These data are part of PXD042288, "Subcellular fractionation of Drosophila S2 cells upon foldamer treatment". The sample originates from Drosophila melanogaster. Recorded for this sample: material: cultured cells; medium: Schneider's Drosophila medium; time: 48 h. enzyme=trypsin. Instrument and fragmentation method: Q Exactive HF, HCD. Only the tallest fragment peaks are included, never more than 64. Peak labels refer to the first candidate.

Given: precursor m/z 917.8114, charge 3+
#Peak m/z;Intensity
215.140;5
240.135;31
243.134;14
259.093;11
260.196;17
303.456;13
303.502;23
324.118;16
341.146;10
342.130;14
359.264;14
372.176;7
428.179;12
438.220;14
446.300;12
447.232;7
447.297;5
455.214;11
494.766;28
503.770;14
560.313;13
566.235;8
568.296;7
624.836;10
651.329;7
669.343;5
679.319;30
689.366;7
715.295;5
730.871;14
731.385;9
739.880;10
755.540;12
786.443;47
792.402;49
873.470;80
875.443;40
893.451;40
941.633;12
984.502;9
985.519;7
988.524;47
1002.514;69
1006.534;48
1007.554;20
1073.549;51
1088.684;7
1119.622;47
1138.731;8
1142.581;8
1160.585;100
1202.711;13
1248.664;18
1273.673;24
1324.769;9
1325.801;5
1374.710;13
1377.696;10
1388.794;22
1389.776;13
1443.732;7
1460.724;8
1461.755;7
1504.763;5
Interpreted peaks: 260.196 y2 +LK | 359.264 y3 +V | 446.300 y4 +S | 786.443 y7 +PNE | 873.470 y8 +S | 1002.514 y9 +E | 1073.549 y10 +A | 1160.585 y11 +S | 1273.673 y12 +L | 1374.710 y13 +T | 566.235 b6 | 679.319 b7 +L | 792.402 b8 +I | 893.451 b9 +T | 447.232 b9++ | 1006.534 b10 +L | 503.770 b10++ | 1119.622 b11 +L | 560.313 b11++ | 1248.664 b12 +E | 624.836 b12++ | 1377.696 b13 +E | 689.366 b13++ | 739.880 b14++ +T | 215.140 y4-NH3++ | 984.502 y9-H2O | 1142.581 y11-H2O | 438.220 b9-H2O++ | 988.524 b10-H2O | 494.766 b10-H2O++ | 1460.724 b14-H2O | 730.871 b14-H2O++ | 243.134 int. LE | 259.093 int. EE | 341.146 int. PNE | 372.176 int. LEE | 428.179 int. ESPN
Peptide matches:
1. NGAHDALITLLEETLSAESPNESVLK, probability 99%
Modified residues: none; Elemental formula: C118H195N31O44; Calculated mass: 2750.3974 Da; Mass error: +5.4 ppm; Matched intensity: 74%; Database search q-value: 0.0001; Source protein: Armadillo repeat-containing protein 6 homolog (CG5721, Q7K486); Position in protein: 106-131; Organism: Drosophila melanogaster